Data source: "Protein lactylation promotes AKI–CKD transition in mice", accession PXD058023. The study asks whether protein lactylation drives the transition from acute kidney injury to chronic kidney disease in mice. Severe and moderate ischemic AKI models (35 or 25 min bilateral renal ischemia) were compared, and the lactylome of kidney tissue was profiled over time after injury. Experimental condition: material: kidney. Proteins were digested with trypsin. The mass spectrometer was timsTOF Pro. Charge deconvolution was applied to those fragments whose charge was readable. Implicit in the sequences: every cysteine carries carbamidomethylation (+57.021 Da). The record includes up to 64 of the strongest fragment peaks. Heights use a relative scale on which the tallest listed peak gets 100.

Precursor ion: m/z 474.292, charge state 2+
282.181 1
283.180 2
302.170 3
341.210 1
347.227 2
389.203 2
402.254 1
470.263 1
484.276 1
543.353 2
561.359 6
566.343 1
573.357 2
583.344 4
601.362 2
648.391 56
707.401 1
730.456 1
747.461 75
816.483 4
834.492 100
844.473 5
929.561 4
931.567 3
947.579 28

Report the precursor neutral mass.
Using (m/z − 1.00728) × 2, the mass is 946.569 Da.

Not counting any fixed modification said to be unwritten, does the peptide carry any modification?
Yes; hydroxyisobutyrylation on K5.

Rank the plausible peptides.
LSVSK[hydroxyisobutyryl]SLK
Reliability: good

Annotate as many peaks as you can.
282.181 b3-H2O | 302.170 int SK[hydroxyisobutyryl] | 347.227 y3 | 389.203 int SK[hydroxyisobutyryl]S | 543.353 y4-H2O | 561.359 y4 | 583.344 b5-H2O | 648.391 y5 | 747.461 y6 | 816.483 y7-H2O | 834.492 y7 | 947.579 precursor

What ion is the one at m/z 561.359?
What appears at m/z 561.359 is y4, namely the last 4 residues (KSLK), charge 1+.

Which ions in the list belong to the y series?
y3, y4, y5, y6 and y7.

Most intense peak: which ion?
The annotation at m/z 834.492 is y7, which stands for the last 7 residues (SVSKSLK), charge 1+.